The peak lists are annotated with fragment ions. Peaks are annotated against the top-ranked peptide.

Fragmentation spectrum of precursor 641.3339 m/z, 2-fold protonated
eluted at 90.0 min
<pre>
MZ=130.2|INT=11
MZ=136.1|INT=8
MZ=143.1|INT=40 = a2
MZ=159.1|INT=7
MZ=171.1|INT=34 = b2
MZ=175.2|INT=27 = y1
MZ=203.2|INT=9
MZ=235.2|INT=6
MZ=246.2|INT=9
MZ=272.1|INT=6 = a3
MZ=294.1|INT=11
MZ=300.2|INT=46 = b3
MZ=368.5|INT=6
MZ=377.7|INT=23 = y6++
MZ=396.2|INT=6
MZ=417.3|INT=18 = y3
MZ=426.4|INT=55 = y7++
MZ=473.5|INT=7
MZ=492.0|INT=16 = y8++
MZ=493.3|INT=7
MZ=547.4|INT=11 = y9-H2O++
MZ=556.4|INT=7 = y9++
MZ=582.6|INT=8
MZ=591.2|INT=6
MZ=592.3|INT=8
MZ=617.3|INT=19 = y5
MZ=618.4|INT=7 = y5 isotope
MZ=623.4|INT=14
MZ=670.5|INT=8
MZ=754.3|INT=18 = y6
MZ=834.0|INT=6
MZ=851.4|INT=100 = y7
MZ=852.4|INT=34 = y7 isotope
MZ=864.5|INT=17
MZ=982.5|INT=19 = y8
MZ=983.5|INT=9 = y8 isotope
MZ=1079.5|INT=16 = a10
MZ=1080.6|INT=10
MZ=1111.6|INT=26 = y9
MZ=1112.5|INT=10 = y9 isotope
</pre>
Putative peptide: GIEMPHSLLER [99%]
Mods: none | Elemental formula: C55H92N16O17S | Error: -1.1 ppm | Explained intensity: 77% | Bond coverage: 7 of 10 | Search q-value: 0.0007 | Protein: Sarcalumenin (srl, A0AUR2) | Protein's organism: Danio rerio | Order not shown by the fragments: G1-I2, S7-L8, L9-E10

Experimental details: Origin (species): Danio rerio. Experimental condition: material: extracellular vesicles. Digestion enzyme: trypsin. Instrument used: LTQ Orbitrap. Fragmentation used: HCD. The fragment scans are low resolution (about ±0.5 m/z).